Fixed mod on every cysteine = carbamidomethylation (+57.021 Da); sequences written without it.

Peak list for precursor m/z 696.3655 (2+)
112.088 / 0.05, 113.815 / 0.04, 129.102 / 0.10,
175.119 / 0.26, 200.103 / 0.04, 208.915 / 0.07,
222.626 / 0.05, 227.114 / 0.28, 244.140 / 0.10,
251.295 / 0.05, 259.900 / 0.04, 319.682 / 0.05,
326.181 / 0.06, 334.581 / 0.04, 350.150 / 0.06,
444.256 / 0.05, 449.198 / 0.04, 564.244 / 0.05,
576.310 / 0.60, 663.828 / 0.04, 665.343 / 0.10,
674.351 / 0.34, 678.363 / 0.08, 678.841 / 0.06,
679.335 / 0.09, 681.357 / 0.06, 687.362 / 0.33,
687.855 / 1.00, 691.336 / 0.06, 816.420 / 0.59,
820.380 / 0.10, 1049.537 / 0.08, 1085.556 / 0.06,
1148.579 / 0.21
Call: SRVTKEDATAGTR (99%)
Elemental formula: C55H98N20O22
Precursor error: -0.0 ppm
Matched intensity: 66%
Backbone bonds with an ion: 6 of 12
Protein's organism: Homo sapiens
Neutral mass: 1390.716 Da
Stretches of unproven order: S1-R2, V3-T4, A8-T12
Marked peaks:
112.09,R-NH3 immonium
175.12,y1
227.11,b2-NH3
244.14,b2
326.18,b3-NH3
444.26,b4
576.31,y6
687.36,precursor-H2O++
687.86,precursor-NH3++
691.34,y7
816.42,b7
820.38,y8

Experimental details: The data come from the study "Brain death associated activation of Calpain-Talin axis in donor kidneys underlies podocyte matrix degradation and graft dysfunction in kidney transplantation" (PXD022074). The sample analysed here came from Homo sapiens. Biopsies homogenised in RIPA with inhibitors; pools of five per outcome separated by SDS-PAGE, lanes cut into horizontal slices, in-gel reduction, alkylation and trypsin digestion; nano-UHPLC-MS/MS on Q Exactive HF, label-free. The sample: run type: fraction series; material: kidney cortex biopsy, pooled; fraction: gel slice 12. The digestion used trypsin. Source instrument: Q Exactive HF.